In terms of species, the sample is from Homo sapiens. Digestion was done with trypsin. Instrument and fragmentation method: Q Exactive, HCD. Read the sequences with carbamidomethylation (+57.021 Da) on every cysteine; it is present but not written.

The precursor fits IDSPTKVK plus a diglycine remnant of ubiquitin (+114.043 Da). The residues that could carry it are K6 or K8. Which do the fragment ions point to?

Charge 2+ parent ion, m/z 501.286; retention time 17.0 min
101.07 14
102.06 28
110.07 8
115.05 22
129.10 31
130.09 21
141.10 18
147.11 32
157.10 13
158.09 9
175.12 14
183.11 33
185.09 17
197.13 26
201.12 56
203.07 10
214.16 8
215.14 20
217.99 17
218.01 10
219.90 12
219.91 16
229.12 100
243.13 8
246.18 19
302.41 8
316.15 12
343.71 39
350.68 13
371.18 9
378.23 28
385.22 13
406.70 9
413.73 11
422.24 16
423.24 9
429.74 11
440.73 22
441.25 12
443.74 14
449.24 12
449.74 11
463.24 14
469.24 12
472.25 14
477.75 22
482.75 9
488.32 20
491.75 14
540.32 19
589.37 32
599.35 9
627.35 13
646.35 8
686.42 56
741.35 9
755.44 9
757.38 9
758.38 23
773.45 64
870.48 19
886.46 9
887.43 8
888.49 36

K6, not K8, is consistent with y1 at 147.11 and y2 at 246.18. It sits on K6: IDSPTK[GG]VK.

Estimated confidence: 99%
Peaks accounted for: 129.10 y1-H2O | 130.09 y1-NH3 | 147.11 y1 | 157.10 int(SP-CO) | 185.09 int(SP) | 201.12 a2 | 203.07 int(DS) | 229.12 b2 | 246.18 y2 | 316.15 b3 | 343.71 y5(2+) | 378.23 y6-H2O(2+) | 423.24 int(PTK[GG]-H2O) | 441.25 int(PTK[GG]) | 488.32 y3 | 540.32 int(PTK[GG]V) | 589.37 y4 | 686.42 y5 | 755.44 y6-H2O | 773.45 y6 | 870.48 y7-H2O | 888.49 y7